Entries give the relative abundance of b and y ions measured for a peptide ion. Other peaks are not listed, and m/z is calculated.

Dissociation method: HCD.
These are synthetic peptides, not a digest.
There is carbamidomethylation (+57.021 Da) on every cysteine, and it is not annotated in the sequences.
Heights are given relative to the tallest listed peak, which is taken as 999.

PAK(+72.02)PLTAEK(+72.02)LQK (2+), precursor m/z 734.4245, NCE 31
147.11	77 [y(1)]
169.10	106 [b(2)]
275.17	81 [y(2)]
369.21	999 [b(3)]
388.26	71 [y(3)]
466.27	45 [b(4)]
550.32	63 [y(9)++]
579.35	24 [b(5)]
588.37	77 [y(4)]
650.38	168 [y(10)++]
717.41	68 [y(5)]
751.43	2 [b(7)]
788.45	72 [y(6)]
880.48	31 [b(8)]
889.50	120 [y(7)]
1002.58	49 [y(8)]
1080.59	12 [b(9)]
1099.64	942 [y(9)]
1193.68	7 [b(10)]
1299.75	29 [y(10)]
1370.79	16 [y(11)]

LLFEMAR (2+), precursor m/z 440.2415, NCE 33
175.12	228 [y(1)]
227.18	105 [b(2)]
246.16	57 [y(2)]
327.16	7 [y(5)++]
374.24	13 [b(3)]
377.20	231 [y(3)]
506.24	265 [y(4)]
653.31	999 [y(5)]
766.39	215 [y(6)]

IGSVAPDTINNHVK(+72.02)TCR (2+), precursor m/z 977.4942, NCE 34
171.11	341 [b(2)]
175.12	999 [y(1)]
258.14	616 [b(3)]
357.21	161 [b(4)]

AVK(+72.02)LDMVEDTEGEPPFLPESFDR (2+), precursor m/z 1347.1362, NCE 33
175.12	193 [y(1)]
371.23	253 [b(3)]
524.25	117 [y(4)]
750.34	538 [y(6)]
863.43	149 [y(7)]
1204.60	999 [y(10)]
1390.66	214 [y(12)]

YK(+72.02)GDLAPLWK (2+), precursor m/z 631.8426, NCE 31
147.11	254 [y(1)]
333.19	480 [y(2)]
364.19	403 [b(2)]
409.21	9 [b(7)++]
421.21	88 [b(3)]
446.28	47 [y(3)]
450.25	2 [y(8)++]
536.24	65 [b(4)]
543.33	959 [y(4)]
550.31	132 [y(9)++]
558.79	12 [b(9)++]
614.37	212 [y(5)]
649.32	21 [b(5)]
720.36	89 [b(6)]
727.45	196 [y(6)]
817.41	89 [b(7)]
842.48	101 [y(7)]
899.50	999 [y(8)]
930.49	20 [b(8)]
1099.61	114 [y(9)]
1116.57	15 [b(9)]

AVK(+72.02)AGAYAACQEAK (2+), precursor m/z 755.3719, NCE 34
147.11	341 [y(1)]
171.11	203 [b(2)]
218.15	139 [y(2)]
347.19	55 [y(3)]
371.23	999 [b(3)]
442.27	136 [b(4)]
475.25	161 [y(4)]
499.29	55 [b(5)]
570.32	80 [b(6)]
777.36	60 [y(7)]
1068.48	163 [y(10)]

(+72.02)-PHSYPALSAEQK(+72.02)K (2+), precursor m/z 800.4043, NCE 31
147.11	505 [y(1)]
170.08	360 [b(1)]
307.14	718 [b(2)]
347.23	189 [y(2)]
363.17	19 [b(6)++]
394.17	542 [b(3)]
463.22	85 [b(8)++]
475.29	889 [y(3)]
498.74	41 [b(9)++]
557.24	270 [b(4)]
604.33	534 [y(4)]
654.29	144 [b(5)]
675.37	153 [y(5)]
715.87	48 [y(12)++]
725.33	249 [b(6)]
762.40	276 [y(6)]
838.41	26 [b(7)]
875.48	96 [y(7)]
1043.57	999 [y(9)]
1125.52	40 [b(10)]
1206.64	177 [y(10)]
1253.58	94 [b(11)]
1293.67	168 [y(11)]
1430.73	11 [y(12)]

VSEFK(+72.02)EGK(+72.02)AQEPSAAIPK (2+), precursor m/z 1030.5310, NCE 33
147.11	309 [y(1)]
187.11	52 [b(2)]
244.17	999 [y(2)]
316.15	140 [b(3)]
357.25	125 [y(3)]
428.29	88 [y(4)]
463.22	53 [b(4)]
663.33	51 [b(5)]
683.41	353 [y(7)]
792.38	44 [b(6)]
812.45	90 [y(8)]
937.48	39 [y(16)++]
940.51	75 [y(9)]
1011.55	225 [y(10)]
1268.68	183 [y(12)]
1397.73	85 [y(13)]

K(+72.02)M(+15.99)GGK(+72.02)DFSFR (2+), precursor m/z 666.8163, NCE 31
175.12	267 [y(1)]
322.19	84 [y(2)]
336.16	9 [y(5)++]
348.16	220 [b(2)]
405.18	51 [b(3)]
409.22	128 [y(3)]
436.22	27 [y(6)++]
462.20	49 [b(4)]
493.24	20 [y(8)++]
506.23	23 [b(8)++]
556.29	273 [y(4)]
566.76	36 [y(9)++]
671.31	175 [y(5)]
777.34	25 [b(6)]
871.43	57 [y(6)]
924.41	6 [b(7)]
928.45	171 [y(7)]
985.47	999 [y(8)]
1132.51	135 [y(9)]